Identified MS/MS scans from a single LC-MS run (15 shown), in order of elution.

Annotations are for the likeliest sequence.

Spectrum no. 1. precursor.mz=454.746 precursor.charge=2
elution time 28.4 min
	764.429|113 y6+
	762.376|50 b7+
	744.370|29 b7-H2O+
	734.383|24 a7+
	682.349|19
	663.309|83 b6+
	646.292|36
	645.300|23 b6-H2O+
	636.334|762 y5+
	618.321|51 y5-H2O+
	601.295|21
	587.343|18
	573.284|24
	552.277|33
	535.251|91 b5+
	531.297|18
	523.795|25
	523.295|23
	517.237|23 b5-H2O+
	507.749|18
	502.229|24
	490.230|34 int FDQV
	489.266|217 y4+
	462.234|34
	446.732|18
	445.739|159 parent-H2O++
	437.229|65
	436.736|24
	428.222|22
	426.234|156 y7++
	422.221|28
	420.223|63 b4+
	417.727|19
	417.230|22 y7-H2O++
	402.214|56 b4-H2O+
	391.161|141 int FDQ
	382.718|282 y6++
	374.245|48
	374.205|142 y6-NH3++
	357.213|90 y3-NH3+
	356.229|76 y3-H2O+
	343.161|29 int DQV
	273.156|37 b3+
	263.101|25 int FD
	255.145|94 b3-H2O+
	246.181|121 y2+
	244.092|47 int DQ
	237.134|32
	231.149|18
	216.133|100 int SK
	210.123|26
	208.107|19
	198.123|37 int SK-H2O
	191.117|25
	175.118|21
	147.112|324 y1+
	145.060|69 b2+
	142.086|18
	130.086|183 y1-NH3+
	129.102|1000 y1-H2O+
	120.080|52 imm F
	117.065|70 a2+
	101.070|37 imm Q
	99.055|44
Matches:
1. GSKFDQVK (99%)
Cleavages seen: 7 of 7

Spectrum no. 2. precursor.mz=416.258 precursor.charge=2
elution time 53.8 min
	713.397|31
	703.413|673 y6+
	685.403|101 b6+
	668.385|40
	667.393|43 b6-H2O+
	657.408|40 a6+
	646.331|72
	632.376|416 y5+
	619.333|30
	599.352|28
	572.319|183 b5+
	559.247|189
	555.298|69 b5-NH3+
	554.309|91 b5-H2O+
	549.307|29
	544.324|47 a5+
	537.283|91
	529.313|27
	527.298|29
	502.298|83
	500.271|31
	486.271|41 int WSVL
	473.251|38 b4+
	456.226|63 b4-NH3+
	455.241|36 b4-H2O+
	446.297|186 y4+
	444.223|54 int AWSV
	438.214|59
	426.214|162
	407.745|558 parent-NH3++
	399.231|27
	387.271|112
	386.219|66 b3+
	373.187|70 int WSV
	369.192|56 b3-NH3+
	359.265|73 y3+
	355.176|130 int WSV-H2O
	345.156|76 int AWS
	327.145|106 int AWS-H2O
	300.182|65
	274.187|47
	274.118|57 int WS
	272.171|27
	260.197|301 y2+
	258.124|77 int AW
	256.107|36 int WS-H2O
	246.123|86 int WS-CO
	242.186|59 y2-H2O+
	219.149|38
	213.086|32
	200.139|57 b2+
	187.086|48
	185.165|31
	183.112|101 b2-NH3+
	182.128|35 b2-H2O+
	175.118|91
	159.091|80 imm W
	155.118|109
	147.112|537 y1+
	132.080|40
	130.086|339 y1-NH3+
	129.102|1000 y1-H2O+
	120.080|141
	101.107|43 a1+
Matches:
1. KAWSVLK (99%)
Cleavages seen: 6 of 6

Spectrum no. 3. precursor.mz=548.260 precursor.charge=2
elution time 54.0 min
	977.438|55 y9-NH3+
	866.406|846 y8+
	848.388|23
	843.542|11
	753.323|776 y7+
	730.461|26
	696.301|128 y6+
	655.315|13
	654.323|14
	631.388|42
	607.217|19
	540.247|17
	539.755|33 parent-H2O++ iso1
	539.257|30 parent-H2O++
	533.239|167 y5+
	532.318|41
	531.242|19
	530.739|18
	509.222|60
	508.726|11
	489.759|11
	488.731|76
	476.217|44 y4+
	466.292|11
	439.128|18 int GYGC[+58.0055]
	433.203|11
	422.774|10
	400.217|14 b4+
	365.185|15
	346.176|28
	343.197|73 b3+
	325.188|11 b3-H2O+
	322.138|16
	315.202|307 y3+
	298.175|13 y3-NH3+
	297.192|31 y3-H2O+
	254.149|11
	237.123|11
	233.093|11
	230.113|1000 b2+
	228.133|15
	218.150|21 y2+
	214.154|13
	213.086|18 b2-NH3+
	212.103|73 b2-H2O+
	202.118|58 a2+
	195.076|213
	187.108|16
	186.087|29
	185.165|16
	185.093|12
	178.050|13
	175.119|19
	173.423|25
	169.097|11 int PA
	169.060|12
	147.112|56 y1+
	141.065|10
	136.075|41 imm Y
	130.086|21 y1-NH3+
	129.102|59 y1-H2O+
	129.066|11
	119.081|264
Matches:
1. TQIGYGC[+58.0055]PAK (90%)

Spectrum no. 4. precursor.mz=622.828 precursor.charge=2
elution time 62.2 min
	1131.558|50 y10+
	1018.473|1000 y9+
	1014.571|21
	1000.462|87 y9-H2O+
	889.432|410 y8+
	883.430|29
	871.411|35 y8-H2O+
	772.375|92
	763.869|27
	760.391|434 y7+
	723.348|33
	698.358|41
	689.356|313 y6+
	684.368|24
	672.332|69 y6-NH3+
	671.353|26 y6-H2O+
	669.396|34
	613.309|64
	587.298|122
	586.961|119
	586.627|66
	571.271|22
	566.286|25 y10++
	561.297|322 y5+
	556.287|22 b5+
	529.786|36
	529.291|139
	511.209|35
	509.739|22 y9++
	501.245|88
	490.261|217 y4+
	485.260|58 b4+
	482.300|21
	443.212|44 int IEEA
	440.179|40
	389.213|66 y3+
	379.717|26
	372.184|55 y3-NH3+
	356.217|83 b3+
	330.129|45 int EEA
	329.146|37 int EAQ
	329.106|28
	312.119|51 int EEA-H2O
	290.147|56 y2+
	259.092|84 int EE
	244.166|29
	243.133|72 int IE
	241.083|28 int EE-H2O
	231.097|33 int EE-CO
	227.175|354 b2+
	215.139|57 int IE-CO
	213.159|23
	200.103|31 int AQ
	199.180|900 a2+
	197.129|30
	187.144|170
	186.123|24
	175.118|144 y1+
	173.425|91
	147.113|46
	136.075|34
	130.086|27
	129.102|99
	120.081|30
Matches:
1. LIEEAQATVDR (99%)
Cleavages seen: 10 of 10

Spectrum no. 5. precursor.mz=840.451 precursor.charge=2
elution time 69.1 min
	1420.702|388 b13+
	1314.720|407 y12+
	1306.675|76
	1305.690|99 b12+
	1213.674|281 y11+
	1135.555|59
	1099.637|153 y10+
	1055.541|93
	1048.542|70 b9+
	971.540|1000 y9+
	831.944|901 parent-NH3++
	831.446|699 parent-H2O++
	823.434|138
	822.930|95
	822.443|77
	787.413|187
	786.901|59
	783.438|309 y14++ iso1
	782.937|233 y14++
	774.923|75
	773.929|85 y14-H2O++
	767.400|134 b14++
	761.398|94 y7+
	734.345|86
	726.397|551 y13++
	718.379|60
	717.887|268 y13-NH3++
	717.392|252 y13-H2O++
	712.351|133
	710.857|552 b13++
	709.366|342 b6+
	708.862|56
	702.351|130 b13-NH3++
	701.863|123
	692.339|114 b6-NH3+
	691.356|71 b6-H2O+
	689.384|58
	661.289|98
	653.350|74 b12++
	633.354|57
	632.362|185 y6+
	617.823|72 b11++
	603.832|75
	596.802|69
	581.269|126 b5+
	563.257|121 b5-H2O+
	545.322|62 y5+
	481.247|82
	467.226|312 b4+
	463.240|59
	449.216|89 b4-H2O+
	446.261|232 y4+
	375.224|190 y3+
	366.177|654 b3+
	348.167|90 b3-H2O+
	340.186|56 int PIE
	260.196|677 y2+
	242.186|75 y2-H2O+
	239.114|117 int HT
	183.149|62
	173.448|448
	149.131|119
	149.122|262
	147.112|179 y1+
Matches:
1. DLHTNKPIESVADLK (99%)
Cleavages seen: 13 of 14

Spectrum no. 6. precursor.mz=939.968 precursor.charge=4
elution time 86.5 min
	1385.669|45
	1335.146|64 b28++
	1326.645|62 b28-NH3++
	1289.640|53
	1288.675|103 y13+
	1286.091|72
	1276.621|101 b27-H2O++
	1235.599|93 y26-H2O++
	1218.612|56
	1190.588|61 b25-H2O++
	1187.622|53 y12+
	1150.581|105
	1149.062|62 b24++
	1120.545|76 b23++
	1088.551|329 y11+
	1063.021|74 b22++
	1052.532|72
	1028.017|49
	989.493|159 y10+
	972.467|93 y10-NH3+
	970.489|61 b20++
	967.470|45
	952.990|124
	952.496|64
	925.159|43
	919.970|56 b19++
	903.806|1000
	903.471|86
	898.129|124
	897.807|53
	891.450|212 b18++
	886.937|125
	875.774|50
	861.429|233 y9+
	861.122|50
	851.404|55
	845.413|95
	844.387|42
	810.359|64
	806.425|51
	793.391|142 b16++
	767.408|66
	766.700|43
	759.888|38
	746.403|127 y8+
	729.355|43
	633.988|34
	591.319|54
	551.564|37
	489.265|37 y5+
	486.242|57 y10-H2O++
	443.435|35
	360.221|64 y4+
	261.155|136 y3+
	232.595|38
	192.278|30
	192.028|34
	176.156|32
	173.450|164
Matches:
1. KALGTGVDKDGNINSDPVGTNADGTATVVQDGSIEVGGK (90%)
Cleavages seen: 16 of 38

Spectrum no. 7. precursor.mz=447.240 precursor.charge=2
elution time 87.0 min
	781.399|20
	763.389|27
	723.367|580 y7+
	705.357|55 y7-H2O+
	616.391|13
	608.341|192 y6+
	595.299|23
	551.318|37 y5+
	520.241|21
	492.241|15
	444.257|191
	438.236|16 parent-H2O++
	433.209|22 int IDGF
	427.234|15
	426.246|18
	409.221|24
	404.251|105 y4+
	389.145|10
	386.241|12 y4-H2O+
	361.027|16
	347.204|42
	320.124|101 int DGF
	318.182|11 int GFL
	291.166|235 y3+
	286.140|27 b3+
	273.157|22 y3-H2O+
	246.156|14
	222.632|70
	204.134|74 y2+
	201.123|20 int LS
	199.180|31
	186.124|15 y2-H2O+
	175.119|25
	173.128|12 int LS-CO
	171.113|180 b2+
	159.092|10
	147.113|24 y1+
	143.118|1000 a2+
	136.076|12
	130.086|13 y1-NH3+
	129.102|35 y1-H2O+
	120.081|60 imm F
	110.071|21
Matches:
1. GIDGFLSGK (99%)
Cleavages seen: 7 of 8

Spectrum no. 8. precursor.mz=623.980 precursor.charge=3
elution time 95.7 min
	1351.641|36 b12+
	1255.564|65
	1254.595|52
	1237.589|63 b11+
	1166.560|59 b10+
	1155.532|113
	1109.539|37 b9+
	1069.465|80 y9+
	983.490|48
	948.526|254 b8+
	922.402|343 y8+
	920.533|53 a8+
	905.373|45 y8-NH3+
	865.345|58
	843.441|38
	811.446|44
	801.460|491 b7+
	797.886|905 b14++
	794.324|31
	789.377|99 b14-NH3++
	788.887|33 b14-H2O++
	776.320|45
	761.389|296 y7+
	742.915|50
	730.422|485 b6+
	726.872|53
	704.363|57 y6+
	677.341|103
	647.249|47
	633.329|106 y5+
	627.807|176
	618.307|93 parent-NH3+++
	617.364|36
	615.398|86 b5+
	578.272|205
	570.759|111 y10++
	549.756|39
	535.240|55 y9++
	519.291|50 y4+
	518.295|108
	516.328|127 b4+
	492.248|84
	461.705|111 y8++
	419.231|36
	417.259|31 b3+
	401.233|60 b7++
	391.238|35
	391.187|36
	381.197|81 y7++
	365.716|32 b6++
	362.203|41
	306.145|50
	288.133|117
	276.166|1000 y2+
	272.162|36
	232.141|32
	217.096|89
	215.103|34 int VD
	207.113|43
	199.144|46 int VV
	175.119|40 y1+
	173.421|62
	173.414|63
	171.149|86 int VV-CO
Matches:
1. RLFVVDAFC[+58.0055]GANKDTR (90%)

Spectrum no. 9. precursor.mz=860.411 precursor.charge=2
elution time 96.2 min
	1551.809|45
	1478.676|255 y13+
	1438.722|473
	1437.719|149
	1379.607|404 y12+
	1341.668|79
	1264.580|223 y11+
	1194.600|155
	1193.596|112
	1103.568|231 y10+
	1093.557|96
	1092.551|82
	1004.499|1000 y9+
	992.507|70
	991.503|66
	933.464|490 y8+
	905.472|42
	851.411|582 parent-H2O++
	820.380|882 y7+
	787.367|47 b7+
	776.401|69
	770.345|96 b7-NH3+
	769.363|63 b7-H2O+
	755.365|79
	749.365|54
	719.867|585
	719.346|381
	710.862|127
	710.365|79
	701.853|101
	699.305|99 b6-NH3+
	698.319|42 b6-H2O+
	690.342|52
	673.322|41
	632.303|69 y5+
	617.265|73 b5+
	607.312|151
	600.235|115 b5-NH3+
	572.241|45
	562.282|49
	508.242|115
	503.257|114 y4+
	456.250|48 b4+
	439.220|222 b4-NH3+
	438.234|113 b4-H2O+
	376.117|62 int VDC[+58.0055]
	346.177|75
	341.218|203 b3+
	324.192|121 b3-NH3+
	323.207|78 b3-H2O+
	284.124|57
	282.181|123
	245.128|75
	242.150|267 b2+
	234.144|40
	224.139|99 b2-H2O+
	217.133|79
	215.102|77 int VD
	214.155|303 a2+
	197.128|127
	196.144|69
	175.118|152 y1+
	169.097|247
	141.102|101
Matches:
1. QLVDC[+58.0055]VAITSENVDR (90%)
Likely co-fragmented peptide: APIPFTTSTLQQEASK (2+), giving b2+ = 169.097; y2+ = 234.144; b3+ = 282.181; y5+ = 562.282; y6+ = 690.342; y9+ = 991.503; y10+ = 1092.551; y11+ = 1193.596; y13+ = 1437.719

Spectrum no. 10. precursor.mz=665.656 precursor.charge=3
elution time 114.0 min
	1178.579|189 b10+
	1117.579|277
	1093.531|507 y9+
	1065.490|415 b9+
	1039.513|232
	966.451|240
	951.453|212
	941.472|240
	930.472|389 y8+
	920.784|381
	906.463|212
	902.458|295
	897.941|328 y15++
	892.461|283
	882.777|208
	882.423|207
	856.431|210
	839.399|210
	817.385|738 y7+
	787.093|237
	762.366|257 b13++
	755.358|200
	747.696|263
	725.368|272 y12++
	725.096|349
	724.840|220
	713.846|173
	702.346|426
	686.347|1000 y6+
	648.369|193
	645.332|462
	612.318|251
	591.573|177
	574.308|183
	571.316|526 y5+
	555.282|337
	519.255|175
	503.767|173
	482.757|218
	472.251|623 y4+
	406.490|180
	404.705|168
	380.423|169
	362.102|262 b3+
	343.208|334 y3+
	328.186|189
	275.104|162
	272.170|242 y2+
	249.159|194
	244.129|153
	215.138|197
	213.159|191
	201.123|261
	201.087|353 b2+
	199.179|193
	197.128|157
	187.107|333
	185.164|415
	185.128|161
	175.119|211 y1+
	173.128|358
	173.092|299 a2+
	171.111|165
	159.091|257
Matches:
1. AEC[+58.0055]LADKIYLMDVEAPR (90%)

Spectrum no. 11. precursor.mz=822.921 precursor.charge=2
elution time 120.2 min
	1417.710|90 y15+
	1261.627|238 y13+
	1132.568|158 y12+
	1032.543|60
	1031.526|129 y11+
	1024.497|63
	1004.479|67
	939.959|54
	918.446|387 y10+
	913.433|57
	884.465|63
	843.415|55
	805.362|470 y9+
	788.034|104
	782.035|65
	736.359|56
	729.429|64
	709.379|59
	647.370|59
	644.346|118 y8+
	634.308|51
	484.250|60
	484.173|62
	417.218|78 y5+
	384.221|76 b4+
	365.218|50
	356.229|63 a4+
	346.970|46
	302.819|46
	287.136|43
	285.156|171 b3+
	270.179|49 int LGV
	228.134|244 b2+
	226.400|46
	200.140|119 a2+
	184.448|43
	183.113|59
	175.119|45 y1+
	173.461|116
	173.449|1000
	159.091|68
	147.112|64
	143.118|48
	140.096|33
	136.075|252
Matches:
1. NLGVETLIC[+58.0055]GGIGGGAR (90%)

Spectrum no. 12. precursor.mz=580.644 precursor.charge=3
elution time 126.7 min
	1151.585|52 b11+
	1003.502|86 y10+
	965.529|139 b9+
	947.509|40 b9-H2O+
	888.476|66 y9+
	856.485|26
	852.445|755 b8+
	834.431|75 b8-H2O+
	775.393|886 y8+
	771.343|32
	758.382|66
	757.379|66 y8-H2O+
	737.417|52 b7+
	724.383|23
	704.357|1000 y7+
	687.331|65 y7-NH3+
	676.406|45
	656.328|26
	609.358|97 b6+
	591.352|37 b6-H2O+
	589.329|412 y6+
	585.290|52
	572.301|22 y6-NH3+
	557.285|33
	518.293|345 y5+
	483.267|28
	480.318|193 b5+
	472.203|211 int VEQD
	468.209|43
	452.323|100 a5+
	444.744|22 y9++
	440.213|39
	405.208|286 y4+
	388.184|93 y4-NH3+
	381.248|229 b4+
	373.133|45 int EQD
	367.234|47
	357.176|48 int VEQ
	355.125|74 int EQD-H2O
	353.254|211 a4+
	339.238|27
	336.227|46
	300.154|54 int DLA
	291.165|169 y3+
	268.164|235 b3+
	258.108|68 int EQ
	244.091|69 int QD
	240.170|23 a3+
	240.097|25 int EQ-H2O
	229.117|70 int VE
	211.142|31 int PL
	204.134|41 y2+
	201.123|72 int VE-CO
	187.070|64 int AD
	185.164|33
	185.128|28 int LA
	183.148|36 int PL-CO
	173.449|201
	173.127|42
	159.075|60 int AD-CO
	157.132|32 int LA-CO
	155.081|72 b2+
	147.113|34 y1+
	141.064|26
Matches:
1. GPLIVEQDLADALNSGK (99%)
Cleavages seen: 15 of 16

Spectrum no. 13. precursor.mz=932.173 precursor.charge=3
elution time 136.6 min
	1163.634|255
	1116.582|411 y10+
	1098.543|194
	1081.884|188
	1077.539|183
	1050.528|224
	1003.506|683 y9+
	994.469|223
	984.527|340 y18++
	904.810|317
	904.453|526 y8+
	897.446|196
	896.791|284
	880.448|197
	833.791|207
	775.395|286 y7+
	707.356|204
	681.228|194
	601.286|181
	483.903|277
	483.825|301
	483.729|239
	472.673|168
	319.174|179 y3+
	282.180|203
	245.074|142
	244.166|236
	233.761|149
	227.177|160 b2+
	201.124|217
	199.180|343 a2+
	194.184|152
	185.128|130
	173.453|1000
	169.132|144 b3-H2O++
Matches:
1. IIKDLDEPLEGKDVLIVEDIIDSGR (90%)
Cleavages seen: 7 of 24

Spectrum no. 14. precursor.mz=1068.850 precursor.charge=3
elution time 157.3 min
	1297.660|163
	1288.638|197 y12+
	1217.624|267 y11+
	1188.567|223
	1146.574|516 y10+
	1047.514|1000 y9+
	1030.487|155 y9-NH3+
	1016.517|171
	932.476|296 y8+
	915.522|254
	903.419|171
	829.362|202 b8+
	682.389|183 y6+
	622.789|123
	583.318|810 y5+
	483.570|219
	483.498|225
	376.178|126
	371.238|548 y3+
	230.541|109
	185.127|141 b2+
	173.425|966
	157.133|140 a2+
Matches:
1. ALEDPSSEWGDKVLELM(+15.99)AAVDSYVPDPVR (90%)
Cleavages seen: 10 of 28

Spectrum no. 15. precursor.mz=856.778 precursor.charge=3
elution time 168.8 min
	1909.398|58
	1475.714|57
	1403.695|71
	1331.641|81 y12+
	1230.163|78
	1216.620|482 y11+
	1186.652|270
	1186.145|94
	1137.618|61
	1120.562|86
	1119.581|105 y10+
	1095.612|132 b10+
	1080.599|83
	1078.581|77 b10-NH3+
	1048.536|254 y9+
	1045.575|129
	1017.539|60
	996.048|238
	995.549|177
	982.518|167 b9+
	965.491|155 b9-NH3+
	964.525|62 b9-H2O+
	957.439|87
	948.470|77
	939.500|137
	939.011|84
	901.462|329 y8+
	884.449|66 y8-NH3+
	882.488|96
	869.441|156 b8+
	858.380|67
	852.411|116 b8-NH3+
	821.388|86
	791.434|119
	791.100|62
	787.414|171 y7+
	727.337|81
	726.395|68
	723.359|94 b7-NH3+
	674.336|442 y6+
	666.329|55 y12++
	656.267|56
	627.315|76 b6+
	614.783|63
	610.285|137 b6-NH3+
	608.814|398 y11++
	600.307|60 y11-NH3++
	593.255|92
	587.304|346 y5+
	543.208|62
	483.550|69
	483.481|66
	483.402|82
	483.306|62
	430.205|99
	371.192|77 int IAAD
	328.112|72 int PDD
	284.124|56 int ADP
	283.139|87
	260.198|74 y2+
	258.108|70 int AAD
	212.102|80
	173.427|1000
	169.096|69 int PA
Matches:
1. GLDNNLLELIAADPAFNLSPDDLK (99%)
Cleavages seen: 13 of 23

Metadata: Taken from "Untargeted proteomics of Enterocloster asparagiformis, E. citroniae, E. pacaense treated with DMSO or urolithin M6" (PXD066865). Sample conditions: material: cell lysate; treatment: vehicle (DMSO); time: 4 h. The digest was prepared with trypsin. For these measurements the instrument was Orbitrap Fusion.